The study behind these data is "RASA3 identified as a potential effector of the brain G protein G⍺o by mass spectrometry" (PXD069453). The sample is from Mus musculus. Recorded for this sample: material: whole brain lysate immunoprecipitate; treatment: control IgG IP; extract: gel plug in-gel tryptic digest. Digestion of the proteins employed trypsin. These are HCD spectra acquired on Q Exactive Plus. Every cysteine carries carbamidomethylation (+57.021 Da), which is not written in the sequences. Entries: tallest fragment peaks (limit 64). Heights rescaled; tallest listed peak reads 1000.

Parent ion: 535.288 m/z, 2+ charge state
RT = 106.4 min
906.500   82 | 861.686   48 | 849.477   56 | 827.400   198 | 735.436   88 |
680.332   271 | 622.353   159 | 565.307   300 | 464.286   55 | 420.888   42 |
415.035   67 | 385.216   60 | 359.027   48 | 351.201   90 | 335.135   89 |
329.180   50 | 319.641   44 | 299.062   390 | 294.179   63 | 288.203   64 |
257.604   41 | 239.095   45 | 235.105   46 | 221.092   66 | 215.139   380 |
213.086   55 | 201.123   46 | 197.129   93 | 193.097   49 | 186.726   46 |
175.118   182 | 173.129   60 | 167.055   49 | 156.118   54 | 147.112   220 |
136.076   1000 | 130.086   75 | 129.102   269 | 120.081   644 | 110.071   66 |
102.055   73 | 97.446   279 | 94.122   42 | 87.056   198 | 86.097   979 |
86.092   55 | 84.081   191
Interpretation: YGNLSALGFK
Confidence in the match: very strong
Close rivals: none
PTMs: none | Monoisotopic mass: 1068.5604 Da | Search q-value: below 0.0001 | Protein: Long-chain-fatty-acid--CoA ligase ACSBG1 (Acsbg1, Q99PU5) | Protein positions: 113-122
Peak identities: imm K-NH3 = 84.081; imm L/I = 86.097; imm N = 87.056; imm F = 120.081; y1-H2O = 129.102; y1-NH3 = 130.086; imm Y = 136.076; y1 = 147.112; internal LS-CO = 173.129; a2 = 193.097; internal LS = 201.123; b2 = 221.092; y2 = 294.179; internal SALG = 329.180; b3 = 335.135; y3 = 351.201; y4 = 464.286; y6 = 622.353; y7 = 735.436; y8 = 849.477; y9 = 906.500